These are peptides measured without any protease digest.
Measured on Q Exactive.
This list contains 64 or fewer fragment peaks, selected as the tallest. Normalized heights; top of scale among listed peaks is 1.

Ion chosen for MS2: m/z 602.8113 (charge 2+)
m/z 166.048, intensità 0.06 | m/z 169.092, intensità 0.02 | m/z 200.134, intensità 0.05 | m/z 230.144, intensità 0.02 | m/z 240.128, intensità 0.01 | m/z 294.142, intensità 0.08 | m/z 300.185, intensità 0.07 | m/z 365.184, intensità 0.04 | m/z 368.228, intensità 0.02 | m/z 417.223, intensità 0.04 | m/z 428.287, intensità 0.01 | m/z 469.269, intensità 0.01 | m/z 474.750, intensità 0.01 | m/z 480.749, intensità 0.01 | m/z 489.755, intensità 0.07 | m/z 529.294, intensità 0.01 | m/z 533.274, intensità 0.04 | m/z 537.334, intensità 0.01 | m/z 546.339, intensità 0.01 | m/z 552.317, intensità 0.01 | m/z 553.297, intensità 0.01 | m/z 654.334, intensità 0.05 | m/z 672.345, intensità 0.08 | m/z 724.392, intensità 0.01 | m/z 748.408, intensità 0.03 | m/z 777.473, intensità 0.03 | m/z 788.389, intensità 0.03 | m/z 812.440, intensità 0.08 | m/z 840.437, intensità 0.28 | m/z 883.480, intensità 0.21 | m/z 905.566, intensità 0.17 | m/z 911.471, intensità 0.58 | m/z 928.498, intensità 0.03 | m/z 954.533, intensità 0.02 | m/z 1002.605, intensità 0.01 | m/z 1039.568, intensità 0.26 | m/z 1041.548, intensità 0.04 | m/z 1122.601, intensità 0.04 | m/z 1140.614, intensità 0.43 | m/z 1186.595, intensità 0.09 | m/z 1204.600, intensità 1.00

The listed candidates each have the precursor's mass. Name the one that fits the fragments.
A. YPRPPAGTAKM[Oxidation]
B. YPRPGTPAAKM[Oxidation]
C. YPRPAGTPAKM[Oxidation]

Candidate B.

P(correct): 99%
Fragment assignments: b(9) 911.471; b(8) 840.437; b(10) 1039.568; a(9) 883.480; b(6) 672.345; a(8) 812.440; b(6)-H2O 654.334; y(10) 1041.548; y(3) 365.184; y(5) 533.274; b(3) 417.223; y(8) 788.389; internal PAAK 368.228; y(8)-CH4SO 724.392